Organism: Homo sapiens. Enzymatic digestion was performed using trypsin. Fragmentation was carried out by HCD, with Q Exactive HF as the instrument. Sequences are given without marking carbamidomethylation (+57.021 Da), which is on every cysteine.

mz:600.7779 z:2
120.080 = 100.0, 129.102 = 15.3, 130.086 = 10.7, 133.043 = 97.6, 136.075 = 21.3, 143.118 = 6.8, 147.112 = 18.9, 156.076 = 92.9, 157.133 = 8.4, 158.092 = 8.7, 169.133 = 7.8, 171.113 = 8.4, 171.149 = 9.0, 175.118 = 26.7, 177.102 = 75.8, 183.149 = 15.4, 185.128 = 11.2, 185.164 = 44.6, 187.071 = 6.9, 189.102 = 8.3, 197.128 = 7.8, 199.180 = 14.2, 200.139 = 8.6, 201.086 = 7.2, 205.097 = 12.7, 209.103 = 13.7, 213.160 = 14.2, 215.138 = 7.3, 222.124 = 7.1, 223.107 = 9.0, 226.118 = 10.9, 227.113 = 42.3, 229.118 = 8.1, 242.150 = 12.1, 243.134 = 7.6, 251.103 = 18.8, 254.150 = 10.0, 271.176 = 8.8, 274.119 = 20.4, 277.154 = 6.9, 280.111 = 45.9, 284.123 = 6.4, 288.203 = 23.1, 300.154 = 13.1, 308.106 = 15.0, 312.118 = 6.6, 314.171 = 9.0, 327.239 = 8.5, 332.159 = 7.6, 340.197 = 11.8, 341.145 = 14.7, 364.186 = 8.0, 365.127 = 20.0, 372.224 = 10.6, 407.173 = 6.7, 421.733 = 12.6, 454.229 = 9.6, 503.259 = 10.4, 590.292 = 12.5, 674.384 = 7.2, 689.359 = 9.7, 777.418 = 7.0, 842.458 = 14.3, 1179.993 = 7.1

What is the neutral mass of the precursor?
It is 1199.541 Da, since (m/z − 1.00728) × 2 gives that value.

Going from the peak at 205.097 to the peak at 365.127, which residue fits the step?
Peak-to-peak difference 160.030; matches cysteine (C) with carbamidomethylation, residue mass 160.031.

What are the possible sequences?
1. GFCFVSYLAH [high, 99%]

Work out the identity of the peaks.
120.080 [F immonium] | 133.043 [C(cam) immonium] | 136.075 [Y immonium] | 156.076 [y1] | 177.102 [a2] | 205.097 [b2] | 209.103 [y2-H2O] | 227.113 [y2] | 340.197 [y3] | 364.186 [SYL internal] | 365.127 [b3] | 407.173 [CFV internal] | 503.259 [y4] | 590.292 [y5] | 689.359 [y6]

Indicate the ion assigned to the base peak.
The ion at m/z 120.080 is F immonium, corresponding to the immonium ion of phenylalanine.